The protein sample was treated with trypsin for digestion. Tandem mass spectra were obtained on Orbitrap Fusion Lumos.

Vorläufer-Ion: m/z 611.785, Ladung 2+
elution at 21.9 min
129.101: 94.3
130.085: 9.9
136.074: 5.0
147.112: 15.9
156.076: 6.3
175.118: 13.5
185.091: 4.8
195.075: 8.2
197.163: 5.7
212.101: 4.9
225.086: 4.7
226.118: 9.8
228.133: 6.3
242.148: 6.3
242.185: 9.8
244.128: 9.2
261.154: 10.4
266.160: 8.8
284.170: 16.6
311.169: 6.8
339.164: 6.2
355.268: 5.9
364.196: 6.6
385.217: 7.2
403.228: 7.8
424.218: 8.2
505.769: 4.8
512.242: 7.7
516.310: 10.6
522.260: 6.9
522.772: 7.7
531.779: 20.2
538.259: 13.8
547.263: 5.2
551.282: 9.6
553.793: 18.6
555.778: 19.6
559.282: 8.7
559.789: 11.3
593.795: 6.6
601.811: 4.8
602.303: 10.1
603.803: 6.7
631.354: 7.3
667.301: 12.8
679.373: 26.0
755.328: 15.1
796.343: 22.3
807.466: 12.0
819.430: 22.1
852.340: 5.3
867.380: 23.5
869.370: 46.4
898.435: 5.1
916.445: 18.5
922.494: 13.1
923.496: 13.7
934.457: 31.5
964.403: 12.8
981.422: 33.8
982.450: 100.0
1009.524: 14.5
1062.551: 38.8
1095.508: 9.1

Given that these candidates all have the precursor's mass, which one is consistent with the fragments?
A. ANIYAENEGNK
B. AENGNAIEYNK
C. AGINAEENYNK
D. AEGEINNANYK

Final answer: C, AGINAEENYNK. b and y ions matched in the spectrum: 2 for A, 3 for B, 9 for C and 2 for D.

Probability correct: 0.99
Labelled peaks: 129.10 y1-H2O+ | 981.42 y8+ | 867.38 y7+ | 796.34 y6+ | 147.11 y1+ | 538.26 y4+ | 964.40 y8-NH3+ | 667.30 y5+ | 261.15 y2+ | 130.09 y1-NH3+ | 244.13 y2-NH3+ | 424.22 y3+ | 242.15 b3+ | 339.16 b4-NH3+ | 136.07 imm(Y)